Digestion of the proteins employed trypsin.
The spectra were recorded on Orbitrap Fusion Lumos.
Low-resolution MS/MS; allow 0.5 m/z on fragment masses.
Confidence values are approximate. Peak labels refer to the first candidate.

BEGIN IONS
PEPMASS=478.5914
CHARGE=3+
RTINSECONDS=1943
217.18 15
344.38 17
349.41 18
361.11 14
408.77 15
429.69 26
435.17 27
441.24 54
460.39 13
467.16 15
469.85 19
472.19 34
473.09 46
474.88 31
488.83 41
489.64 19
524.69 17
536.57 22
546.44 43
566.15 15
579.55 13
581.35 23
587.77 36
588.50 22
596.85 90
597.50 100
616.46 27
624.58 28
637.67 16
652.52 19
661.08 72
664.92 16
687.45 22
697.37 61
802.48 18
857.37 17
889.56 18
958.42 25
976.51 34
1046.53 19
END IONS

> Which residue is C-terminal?
Residue: lysine (K).

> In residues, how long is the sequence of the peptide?
Number of residues: 13.

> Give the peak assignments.
616.46 y5, 687.45 y6, 344.38 y6++, 802.48 y7, 889.56 y8, 976.51 y9, 488.83 y9++, 546.44 y10++, 596.85 y11++, 661.08 y12++, 441.24 y12+++ or b4-NH3

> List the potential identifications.
1) IKTDSSDALRAEK (0.99)